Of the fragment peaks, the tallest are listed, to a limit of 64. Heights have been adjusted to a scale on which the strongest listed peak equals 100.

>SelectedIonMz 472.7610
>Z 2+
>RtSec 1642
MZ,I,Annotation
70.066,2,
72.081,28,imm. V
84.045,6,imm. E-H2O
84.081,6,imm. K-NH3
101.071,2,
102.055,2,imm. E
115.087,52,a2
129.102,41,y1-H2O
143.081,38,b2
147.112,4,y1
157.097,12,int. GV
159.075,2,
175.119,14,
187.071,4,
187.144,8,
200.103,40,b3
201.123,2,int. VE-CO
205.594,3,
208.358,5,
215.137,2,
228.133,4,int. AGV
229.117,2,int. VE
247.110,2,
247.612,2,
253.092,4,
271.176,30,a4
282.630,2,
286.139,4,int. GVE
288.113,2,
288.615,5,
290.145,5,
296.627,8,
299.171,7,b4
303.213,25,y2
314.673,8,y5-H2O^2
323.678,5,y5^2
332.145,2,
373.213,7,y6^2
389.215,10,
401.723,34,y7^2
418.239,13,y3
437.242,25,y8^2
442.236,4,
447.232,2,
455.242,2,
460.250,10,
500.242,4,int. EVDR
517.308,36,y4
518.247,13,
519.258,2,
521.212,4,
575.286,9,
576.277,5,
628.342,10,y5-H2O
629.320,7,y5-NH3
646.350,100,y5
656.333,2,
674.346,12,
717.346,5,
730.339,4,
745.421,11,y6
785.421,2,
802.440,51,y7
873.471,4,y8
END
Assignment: AAGVEVDRK [very high]
Modified residues: none
Theoretical neutral mass: 943.5087 Da
Error: -1.3 ppm
Matched intensity: 79%
Backbone bonds with an ion: 8 of 8
Source protein: Large ribosomal subunit protein bL20 (rplT, A0A9R0UBF7)
Residues whose order the peaks leave open: none

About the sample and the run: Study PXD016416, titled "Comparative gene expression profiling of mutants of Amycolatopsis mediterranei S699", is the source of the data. The sample comes from Amycolatopsis mediterranei S699. Experimental condition: material: cells. For digestion, trypsin was used. Instrument of acquisition: Q Exactive.